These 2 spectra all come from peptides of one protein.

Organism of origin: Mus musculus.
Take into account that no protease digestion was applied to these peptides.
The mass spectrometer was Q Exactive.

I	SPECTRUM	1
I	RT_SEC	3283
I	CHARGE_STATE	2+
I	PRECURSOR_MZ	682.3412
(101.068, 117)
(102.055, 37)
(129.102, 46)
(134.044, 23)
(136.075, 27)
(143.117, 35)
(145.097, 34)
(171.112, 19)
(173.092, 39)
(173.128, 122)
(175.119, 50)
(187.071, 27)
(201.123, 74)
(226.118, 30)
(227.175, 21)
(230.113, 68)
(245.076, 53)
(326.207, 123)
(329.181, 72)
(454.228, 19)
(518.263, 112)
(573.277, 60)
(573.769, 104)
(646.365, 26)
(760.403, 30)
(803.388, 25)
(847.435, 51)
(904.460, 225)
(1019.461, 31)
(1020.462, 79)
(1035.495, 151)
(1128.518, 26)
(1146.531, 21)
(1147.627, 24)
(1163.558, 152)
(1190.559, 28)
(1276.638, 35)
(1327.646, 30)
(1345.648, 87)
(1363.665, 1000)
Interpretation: SLQMGSNKGASQR
P(correct): 99%
Assignments:
1363.665 → precursor
904.460 → y9
1163.558 → y11
1035.495 → y10
173.128 → a2
518.263 → y5
573.769 → y11-17^2+
201.123 → b2
329.181 → b3
573.277 → y11-18^2+
847.435 → y8
175.119 → y1
1276.638 → y12
760.403 → y7
646.365 → y6
1146.531 → y11-17

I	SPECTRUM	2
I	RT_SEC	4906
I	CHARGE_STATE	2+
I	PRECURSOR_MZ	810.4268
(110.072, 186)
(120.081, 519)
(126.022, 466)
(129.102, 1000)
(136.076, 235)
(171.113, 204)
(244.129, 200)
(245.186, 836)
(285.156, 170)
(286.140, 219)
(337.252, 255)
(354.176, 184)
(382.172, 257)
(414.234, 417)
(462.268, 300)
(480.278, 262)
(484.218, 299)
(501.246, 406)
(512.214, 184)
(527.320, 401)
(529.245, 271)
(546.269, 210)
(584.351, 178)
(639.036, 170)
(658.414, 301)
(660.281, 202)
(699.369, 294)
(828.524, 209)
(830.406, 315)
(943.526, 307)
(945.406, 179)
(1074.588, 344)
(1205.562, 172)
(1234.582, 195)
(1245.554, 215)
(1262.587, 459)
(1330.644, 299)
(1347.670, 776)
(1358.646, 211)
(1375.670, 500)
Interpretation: IGNNFMDGLKDGIIL
P(correct): 99%
Assignments:
245.186 → y2
1347.670 → a13
120.081 → F immonium
1375.670 → b13
1262.587 → b12
414.234 → DGLK internal
1074.588 → y10
658.414 → y6
529.245 → b5-17
382.172 → b4-17
286.140 → DGL internal
1245.554 → b12-17
1358.646 → b13-17
546.269 → b5
828.524 → y8
171.113 → b2
660.281 → b6-17
244.129 → KD internal
1205.562 → b11
285.156 → b3

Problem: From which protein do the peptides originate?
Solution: Calponin-1 (Cnn1, Q08091).

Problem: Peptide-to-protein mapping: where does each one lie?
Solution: IGNNFMDGLKDGIIL (46-60), SLQMGSNKGASQR (244-256).

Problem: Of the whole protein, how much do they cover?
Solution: Coverage: 28 of 297 residues, 9%.